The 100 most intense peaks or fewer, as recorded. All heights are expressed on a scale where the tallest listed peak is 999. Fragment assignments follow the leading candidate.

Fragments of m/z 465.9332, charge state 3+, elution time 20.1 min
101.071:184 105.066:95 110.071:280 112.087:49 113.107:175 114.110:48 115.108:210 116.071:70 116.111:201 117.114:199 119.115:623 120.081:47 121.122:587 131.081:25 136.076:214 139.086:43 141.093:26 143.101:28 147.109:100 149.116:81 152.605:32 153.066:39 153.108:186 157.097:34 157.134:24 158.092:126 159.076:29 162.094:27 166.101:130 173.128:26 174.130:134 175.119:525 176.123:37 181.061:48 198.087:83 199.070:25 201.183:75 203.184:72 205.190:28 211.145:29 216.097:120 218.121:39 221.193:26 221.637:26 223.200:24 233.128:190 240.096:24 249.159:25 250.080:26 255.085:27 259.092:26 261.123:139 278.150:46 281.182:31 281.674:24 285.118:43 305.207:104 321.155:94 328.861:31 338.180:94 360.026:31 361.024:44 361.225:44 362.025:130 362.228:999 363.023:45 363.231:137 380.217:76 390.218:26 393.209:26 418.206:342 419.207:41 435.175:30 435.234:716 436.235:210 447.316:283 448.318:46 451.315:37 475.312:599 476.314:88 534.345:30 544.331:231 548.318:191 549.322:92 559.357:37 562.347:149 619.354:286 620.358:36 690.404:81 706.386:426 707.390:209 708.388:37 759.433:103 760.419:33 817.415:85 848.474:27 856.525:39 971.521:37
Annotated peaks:
  175.119 y1 +R
  338.180 y2 +Y
  435.234 y3 +P
  218.121 y3^2
  548.318 y4 +L
  619.354 y5 +A
  706.386 y6 +S
  362.228 b1 +(itraq8)-G
  475.312 b2 +L
  562.347 b3 +S
  690.404 b4 +Q
  848.474 b6 +SA
  158.092 y1-NH3
  321.155 y2-NH3
  418.206 y3-NH3
  817.415 y7-NH3
  544.331 b3-H2O
  759.433 b5-H2O
  760.419 b5-NH3
  447.316 a2
  534.345 a3
  131.081 int(SA-CO)
  159.076 int(SA)
  198.087 int(SQ-H2O)
  211.145 int(LP)
  216.097 int(SQ)
  233.128 int(PY-CO)
  261.123 int(PY)
  101.071 imm(Q)
  112.087 imm(R-NH3)
  136.076 imm(Y)
  113.107 reporter
  114.110 reporter
  115.108 reporter
  116.111 reporter
  117.114 reporter
  119.115 reporter
  121.122 reporter
  176.123 y1 isotope
  363.231 b1 isotope
  419.207 y3-NH3 isotope
  436.235 y3 isotope
  448.318 a2 isotope
  476.314 b2 isotope
  549.322 y4 isotope
  620.358 y5 isotope
  707.390 y6 isotope
  708.388 y6 2nd isotope
Rank 1: (itraq8)-GLSQSALPYR
Estimated probability: 99%
Precursor mass error: -3.4 ppm; Backbone bonds with an ion: 9 of 9; Neutral mass: 1394.778 Da; Stretches of unproven order: none

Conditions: Digested with trypsin. Acquired on Q Exactive.